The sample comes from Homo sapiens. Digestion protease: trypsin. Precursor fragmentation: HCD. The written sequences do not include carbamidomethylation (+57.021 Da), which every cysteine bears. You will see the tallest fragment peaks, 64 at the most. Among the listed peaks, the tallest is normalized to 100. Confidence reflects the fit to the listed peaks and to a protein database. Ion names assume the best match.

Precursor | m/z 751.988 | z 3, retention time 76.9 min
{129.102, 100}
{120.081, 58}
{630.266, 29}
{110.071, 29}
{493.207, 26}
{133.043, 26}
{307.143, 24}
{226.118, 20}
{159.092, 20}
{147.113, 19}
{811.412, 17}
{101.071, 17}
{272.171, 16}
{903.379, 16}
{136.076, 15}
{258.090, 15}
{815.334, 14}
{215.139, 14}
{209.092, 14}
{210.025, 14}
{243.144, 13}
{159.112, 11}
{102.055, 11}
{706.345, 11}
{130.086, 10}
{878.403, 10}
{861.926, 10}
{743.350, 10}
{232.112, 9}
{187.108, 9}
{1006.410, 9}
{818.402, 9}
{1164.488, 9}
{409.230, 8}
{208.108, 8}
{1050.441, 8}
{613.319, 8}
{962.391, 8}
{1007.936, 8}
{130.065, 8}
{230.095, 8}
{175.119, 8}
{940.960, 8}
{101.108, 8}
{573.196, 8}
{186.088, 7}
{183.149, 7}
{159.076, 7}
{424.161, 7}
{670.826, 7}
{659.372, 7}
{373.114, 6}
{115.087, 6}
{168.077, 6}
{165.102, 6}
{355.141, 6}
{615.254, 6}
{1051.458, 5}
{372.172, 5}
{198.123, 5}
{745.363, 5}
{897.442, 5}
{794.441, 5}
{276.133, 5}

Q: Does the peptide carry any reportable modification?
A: Yes. What should be reported: deamidation on N5.

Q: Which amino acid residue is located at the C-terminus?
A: Lysine [K].

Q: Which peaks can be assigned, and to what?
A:
m/z 147.113: y1 +K
m/z 307.143: y2 +C
m/z 493.207: y4 +GE
m/z 630.266: y5 +H
m/z 743.350: y6 +I
m/z 903.379: y7 +C
m/z 1050.441: y8 +F
m/z 1164.488: y9 +N
m/z 1006.410: y16++
m/z 243.144: b2 +KN
m/z 615.254: b5 +PCN(deam)
m/z 815.334: b7 +AE
m/z 129.102: y1-H2O
m/z 130.086: y1-NH3
m/z 226.118: b2-NH3
m/z 101.108: a1
m/z 573.196: int(PCN(deam)AE)
m/z 101.071: immonium Q
m/z 102.055: immonium E
m/z 110.071: immonium H
m/z 120.081: immonium F
m/z 133.043: immonium C(cam)

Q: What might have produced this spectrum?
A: KNPCN(deam)AEFQNFCIHGECK
Match confidence: 0.99